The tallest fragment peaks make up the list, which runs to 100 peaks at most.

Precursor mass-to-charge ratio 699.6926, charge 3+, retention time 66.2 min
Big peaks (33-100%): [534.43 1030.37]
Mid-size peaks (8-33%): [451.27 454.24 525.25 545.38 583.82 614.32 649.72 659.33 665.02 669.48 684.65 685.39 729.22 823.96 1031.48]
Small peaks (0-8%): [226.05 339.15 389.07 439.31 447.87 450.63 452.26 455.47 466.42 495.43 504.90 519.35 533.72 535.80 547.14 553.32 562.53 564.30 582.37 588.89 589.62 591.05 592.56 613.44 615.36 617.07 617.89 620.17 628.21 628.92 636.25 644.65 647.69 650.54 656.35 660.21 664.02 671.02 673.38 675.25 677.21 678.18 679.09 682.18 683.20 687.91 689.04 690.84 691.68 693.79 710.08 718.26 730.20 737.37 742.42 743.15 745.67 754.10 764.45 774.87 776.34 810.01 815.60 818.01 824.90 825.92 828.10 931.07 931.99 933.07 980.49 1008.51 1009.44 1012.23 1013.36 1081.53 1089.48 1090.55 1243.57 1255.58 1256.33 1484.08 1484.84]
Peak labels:
y1	451.27
y1+i	452.26
y7^2	534.43
y8^2 or b12-H2O^2	583.82
b5	591.05
y2	614.32
y2+i	615.36
b13^2	628.21
b14^2	684.65
y3	729.22
y3+i	730.20
b15^2	742.42
y12^2	754.10
y13^2	818.01
b16^2	823.96
b10	1030.37
b10+i	1031.48
Ranked matches:
1. MAPYQGPDAVPGALDYK[+304.2071] 99%
Molecular formula: C89[13C]7H146N20[15N]2O28S
Mass error: -0.6 ppm
Explained intensity: 52%
Backbone bonds with an ion: 7 of 16
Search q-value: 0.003
Protein match: Alpha-actinin-4 (ACTN4, O43707)
Protein positions: 883-899
Taxon: Homo sapiens
Observed mass: 2096.056 Da

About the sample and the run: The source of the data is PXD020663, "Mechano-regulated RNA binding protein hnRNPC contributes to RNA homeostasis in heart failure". Taxonomy: Homo sapiens. Enzymatic digestion was performed using trypsin. Data were collected with CID fragmentation on Orbitrap Fusion Lumos. Expect fragment mass errors of up to 0.5 m/z.